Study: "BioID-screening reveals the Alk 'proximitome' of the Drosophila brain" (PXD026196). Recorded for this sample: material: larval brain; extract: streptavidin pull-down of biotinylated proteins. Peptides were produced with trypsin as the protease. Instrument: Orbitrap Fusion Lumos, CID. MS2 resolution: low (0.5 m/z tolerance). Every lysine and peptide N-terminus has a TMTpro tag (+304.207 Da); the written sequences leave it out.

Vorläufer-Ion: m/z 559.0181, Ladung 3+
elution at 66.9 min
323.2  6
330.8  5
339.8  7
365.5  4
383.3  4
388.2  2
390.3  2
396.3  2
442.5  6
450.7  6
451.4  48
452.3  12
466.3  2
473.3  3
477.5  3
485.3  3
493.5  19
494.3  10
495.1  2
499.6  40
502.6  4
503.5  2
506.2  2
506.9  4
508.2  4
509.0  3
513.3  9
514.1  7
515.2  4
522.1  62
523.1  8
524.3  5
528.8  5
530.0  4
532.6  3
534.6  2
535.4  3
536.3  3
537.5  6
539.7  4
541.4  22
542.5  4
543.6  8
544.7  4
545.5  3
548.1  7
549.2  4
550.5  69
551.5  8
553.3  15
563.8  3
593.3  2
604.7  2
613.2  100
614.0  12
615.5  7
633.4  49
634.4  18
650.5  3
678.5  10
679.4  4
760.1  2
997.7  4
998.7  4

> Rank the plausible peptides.
QSLPPGLQVK
Estimated confidence: 98%

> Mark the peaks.
451.4 is y1 | 452.3 is y1 isotope | 499.6 is b7 2+ | 522.1 is y7 2+ | 550.5 is y2 | 551.5 is y2 isotope | 553.3 is precursor-H2O 3+ | 613.2 is b9 2+ | 615.5 is b3-H2O | 633.4 is b3 | 634.4 is b3 isotope | 678.5 is y3 | 679.4 is y3 isotope | 997.7 is b7

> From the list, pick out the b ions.
b3, b7 and b9.

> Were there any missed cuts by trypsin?
Zero missed sites.

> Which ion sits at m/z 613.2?
m/z 613.2: b9 2+, the first 9 residues (QSLPPGLQV), charge 2+.